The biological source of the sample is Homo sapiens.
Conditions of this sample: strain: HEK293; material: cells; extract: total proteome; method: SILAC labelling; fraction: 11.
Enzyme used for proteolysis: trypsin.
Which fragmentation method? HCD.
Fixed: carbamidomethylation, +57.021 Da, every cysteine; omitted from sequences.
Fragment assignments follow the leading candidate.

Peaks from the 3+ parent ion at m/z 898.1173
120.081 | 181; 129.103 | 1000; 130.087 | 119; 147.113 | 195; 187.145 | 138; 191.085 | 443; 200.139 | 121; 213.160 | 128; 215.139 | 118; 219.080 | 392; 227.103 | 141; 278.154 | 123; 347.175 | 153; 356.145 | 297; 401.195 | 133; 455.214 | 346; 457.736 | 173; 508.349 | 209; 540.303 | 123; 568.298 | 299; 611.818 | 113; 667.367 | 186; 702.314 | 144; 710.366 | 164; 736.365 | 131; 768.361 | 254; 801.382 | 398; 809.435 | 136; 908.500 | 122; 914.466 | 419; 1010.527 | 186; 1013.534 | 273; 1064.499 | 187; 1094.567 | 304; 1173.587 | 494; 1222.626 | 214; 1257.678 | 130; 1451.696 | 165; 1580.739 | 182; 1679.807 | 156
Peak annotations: 147.11 y(1) +K, 278.15 y(2) +M, 710.37 y(5) +REF, 809.44 y(6) +V, 908.50 y(7) +V, 1094.57 y(9) +GE, 1222.63 y(10) +Q, 611.82 y(10)^2, 1451.70 y(12) +ND, 1580.74 y(13) +E, 1679.81 y(14) +V, 1173.59 y(20)^2, 219.08 b(2) +M[Oxidation]A, 347.18 b(3) +K, 702.31 b(6) +PEE, 801.38 b(7) +V, 401.20 b(7)^2, 914.47 b(8) +L, 457.74 b(8)^2, 1013.53 b(9) +V, 129.10 y(1)-18, 130.09 y(1)-17, 191.09 a(2), 200.14 int(AK), 213.16 int(VL), 227.10 int(PE), 356.15 int(PEE), 455.21 int(PEEV), 568.30 int(PEEVL), 667.37 int(PEEVLV), 120.08 imm F
Rank 1: M[Oxidation]AKPEEVLVVENDQGEVVREFMK
Estimated probability: 99%
Theoretical neutral mass: 2691.3248 Da
Matched intensity: 84%
Protein match: Exportin-1 (XPO1, O14980)
Residues: 424-446
Organism: Homo sapiens
Precursor neutral mass: 2691.330 Da